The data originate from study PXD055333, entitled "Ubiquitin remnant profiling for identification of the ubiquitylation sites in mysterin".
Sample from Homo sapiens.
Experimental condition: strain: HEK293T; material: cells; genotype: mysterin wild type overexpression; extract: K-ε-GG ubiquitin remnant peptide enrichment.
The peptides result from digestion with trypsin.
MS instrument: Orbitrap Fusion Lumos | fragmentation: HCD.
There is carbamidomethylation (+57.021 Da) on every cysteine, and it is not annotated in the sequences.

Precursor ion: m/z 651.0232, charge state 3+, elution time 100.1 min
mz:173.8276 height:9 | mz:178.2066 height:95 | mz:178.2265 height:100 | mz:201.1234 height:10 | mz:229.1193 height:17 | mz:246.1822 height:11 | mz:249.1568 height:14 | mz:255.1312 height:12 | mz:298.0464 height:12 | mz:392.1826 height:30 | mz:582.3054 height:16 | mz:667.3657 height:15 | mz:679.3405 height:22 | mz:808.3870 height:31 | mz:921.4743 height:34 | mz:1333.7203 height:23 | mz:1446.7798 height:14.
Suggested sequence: LDYILGLK(gg)IEDFLER
Certainty: 99%
Other contenders: none
Mods: a diglycine remnant of ubiquitin on K8
Theoretical neutral mass: 1950.0462 Da
Precursor error: +0.8 ppm
Explained intensity: 46%
Source protein: Small ribosomal subunit protein uS4 (RPS9, P46781)
Species: Homo sapiens
Neutral mass: 1950.048 Da
Order not shown by the fragments: L1-D2, G6-L7, D11-R15
Explained peaks: 679.3405: y5, 808.3870: y6, 921.4743: y7, 582.3054: y8++, 1333.7203: y10, 667.3657: y10++, 1446.7798: y11, 229.1193: b2, 392.1826: b3, 201.1234: a2